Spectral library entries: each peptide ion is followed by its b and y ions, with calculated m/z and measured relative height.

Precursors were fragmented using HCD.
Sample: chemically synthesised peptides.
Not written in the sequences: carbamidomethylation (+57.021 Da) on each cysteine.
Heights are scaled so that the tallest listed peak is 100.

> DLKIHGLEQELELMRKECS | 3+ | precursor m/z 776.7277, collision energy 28
106.05 5 = y(1)+
229.12 15 = b(2)+
266.08 12 = y(2)+
357.21 11 = b(3)+
462.23 5 = y(7)++
470.30 29 = b(4)+
523.22 5 = y(4)+
582.31 10 = b(10)++
583.29 16 = y(9)++
607.36 16 = b(5)+
638.85 6 = b(11)++
703.37 15 = b(12)++
810.36 10 = y(6)+
832.90 8 = y(13)++
861.41 54 = y(14)++
923.44 15 = y(7)+
929.94 100 = y(15)++
967.53 8 = b(16)++
986.48 50 = y(16)++
1032.05 11 = b(17)++
1050.53 10 = y(17)++

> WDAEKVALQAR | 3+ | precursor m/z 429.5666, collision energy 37
175.12 24 = y(1)+
244.15 1 = y(4)++
246.16 13 = y(2)+
302.11 4 = b(2)+
373.15 2 = b(3)+
374.21 29 = y(3)+
393.25 3 = y(7)++
457.77 1 = y(8)++
487.30 36 = y(4)+
493.29 1 = y(9)++
502.19 1 = b(4)+
521.27 1 = b(9)++
550.81 1 = y(10)++
558.34 100 = y(5)+
657.40 55 = y(6)+
785.50 13 = y(7)+
914.54 3 = y(8)+

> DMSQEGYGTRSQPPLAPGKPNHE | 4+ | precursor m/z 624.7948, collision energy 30
148.06 69 = y(1)+
247.07 42 = b(2)+
285.12 15 = y(2)+
334.11 13 = b(3)+
389.70 84 = y(7)++
425.21 10 = y(8)++
496.22 34 = y(4)+
530.28 14 = y(10)++
562.63 11 = y(16)+++
578.81 72 = y(11)++
635.99 15 = y(18)+++
670.78 8 = b(12)++
679.00 18 = y(19)+++
750.70 12 = y(21)+++
764.40 11 = y(14)++
778.38 100 = y(7)+
814.93 10 = y(15)++
843.44 23 = y(16)++
849.42 28 = y(8)+
953.48 22 = y(18)++
1018.00 22 = y(19)++
1059.56 11 = y(10)+

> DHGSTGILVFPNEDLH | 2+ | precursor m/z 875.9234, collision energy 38
156.08 88 = y(1)+
253.09 100 = b(2)+
269.16 25 = y(2)+
310.11 36 = b(3)+
384.19 11 = y(3)+
397.15 13 = b(4)+
498.19 4 = b(5)+
513.23 7 = y(4)+
555.22 28 = b(6)+
627.27 5 = y(5)+
668.30 31 = b(7)+
724.33 39 = y(6)+
781.38 23 = b(8)+
871.39 15 = y(7)+
880.45 12 = b(9)+
970.46 2 = y(8)+
1027.52 4 = b(10)+
1083.55 3 = y(9)+
1196.63 1 = y(10)+
1253.65 1 = y(11)+
1482.69 1 = b(14)+

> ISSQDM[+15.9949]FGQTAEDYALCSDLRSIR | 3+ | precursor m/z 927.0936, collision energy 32
175.12 26 = y(1)+
201.12 14 = b(2)+
322.71 9 = y(5)++
503.76 9 = y(8)++
531.24 6 = b(5)+
560.30 8 = y(9)++
644.42 23 = y(5)+
677.35 65 = y(11)++
734.86 15 = y(12)++
799.39 11 = y(13)++
834.90 31 = y(14)++
885.43 61 = y(15)++
949.46 19 = y(16)++
977.97 100 = y(17)++
1051.50 68 = y(18)++
1125.02 14 = y(19)++
1182.51 24 = b(11)+
1182.53 24 = y(20)++
1353.69 9 = y(11)+

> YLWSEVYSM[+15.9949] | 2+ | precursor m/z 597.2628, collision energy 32
166.05 100 = y(1)+
253.09 96 = y(2)+
277.15 23 = b(2)+
416.15 28 = y(3)+
550.27 9 = b(4)+

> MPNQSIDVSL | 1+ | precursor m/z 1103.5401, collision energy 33
219.13 11 = y(2)+
343.14 58 = b(3)+
471.20 93 = b(4)+
558.23 76 = b(5)+
671.32 25 = b(6)+
786.35 100 = b(7)+
885.41 14 = b(8)+

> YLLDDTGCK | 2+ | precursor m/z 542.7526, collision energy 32
147.11 4 = y(1)+
277.15 34 = b(2)+
307.14 10 = y(2)+
364.16 11 = y(3)+
390.24 1 = b(3)+
404.68 1 = y(7)++
461.22 1 = y(8)++
465.21 25 = y(4)+
505.27 1 = b(4)+
580.24 19 = y(5)+
620.29 1 = b(5)+
695.27 39 = y(6)+
721.34 1 = b(6)+
808.35 100 = y(7)+
921.43 16 = y(8)+